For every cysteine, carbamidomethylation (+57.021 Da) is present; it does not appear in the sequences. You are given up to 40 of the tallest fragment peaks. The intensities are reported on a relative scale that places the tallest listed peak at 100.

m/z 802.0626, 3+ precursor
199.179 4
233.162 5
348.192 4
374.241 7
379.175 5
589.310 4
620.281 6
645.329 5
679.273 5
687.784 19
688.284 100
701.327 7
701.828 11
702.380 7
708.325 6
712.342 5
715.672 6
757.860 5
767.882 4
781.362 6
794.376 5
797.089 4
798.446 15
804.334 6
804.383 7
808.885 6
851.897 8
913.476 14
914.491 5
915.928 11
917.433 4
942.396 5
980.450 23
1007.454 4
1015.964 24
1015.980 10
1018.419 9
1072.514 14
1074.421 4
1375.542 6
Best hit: FILAEQSTVINGITCHCIN[+0.9840]GR
Match confidence: 85%
Formula: C102H166N30O33S2
Calculated monoisotopic mass: 2403.1675 Da
Mass error: -0.6 ppm
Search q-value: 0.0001
From protein: Mucin-6 (MUC6, Q6W4X9)
Peaks accounted for: a2 at 233.16, b3 at 374.24, y6++ at 379.18, y5 at 620.28, b6 at 702.38, y12++ at 708.33, y13++ at 757.86, y15++ at 851.90, y16++ at 915.93, y17++ at 980.45, y18-NH3++ at 1007.45, y18++ at 1015.98, y8 at 1018.42, y19++ at 1072.51

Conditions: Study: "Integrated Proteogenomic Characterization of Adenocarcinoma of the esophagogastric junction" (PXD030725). The biological source of the sample is Homo sapiens. Recorded for this sample: material: esophagogastric junction tissue. Digestion: trypsin. These spectra were measured on autoflex.